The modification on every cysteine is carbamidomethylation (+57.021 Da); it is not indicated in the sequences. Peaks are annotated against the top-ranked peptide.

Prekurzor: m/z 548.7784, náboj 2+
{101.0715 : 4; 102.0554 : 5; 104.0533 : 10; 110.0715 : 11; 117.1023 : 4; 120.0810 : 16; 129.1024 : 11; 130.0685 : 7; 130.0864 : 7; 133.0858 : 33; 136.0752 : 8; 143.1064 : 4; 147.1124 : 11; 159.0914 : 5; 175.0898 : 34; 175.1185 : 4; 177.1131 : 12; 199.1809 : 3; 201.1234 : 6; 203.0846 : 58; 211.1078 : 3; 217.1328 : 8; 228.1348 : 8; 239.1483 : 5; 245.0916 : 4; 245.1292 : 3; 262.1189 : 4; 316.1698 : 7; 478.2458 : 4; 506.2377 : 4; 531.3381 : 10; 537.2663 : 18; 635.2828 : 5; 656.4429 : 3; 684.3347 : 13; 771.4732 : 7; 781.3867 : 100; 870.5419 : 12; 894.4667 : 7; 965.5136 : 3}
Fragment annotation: 147.11 y1 +K, 537.27 y5, 684.33 y6 +F, 781.39 y7 +P, 894.47 y8 +L, 965.51 y9 +A, 203.08 b2 +MA, 316.17 b3 +L, 129.10 y1-H2O, 130.09 y1-NH3, 175.09 a2, 217.13 internal PF-CO, 245.13 internal PF, 262.12 internal FGG, 506.24 internal PFGGF, 635.28 internal PFGGFE, 102.06 imm. E, 104.05 imm. M, 120.08 imm. F
Best match: MALPFGGFEK
Chance of being right: 0.99
Could also be: none in contention
PTMs: none | Molecular formula: C52H77N11O13S | Calculated monoisotopic mass: 1095.5423 Da | Backbone bonds with an ion: 6 of 9 | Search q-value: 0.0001 | Protein match: Myozenin-1b isoform X1 (myoz1b, A0AC58GV91) | Location: 175-184 | Precursor neutral mass: 1095.542 Da

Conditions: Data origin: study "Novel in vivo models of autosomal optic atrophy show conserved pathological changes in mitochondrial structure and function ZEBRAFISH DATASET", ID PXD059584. Taxon: Danio rerio. For digestion, trypsin was used. MS used: Q Exactive. The peak lists were processed by MaxQuant, which moves fragments of known charge to their 1+ m/z.